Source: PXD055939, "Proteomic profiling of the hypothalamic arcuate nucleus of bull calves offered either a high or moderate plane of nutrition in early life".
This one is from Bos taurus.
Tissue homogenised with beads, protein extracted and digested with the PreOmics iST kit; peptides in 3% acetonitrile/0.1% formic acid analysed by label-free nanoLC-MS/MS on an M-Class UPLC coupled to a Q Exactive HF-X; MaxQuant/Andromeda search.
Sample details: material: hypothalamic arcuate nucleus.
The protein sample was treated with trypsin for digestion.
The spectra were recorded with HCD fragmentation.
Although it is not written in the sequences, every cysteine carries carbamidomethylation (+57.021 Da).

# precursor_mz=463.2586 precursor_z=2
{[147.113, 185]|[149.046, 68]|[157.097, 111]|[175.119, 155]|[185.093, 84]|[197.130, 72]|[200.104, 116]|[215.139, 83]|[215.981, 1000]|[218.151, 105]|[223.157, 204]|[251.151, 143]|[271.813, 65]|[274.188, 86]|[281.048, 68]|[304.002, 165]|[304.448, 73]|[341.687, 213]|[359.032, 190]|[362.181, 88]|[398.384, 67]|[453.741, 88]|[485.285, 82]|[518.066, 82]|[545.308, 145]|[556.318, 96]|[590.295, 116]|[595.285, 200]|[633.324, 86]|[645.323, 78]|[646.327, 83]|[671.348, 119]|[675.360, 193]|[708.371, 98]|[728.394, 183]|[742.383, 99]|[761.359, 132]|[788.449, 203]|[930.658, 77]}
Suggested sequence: HLESQLAK
Match confidence: 0.99
Modifications: none
Elemental formula: C40H68N12O13
Explained intensity: 22%
Bond coverage: 5 of 7
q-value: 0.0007
Organism: Bos taurus
Measured neutral mass: 924.503 Da
Fragment ions: y(1) = 147.11; y(2) = 218.15; y(7) = 788.45; b(2) = 251.15; b(5) = 595.29; b(6) = 708.37; b(3)-H2O = 362.18; a(2) = 223.16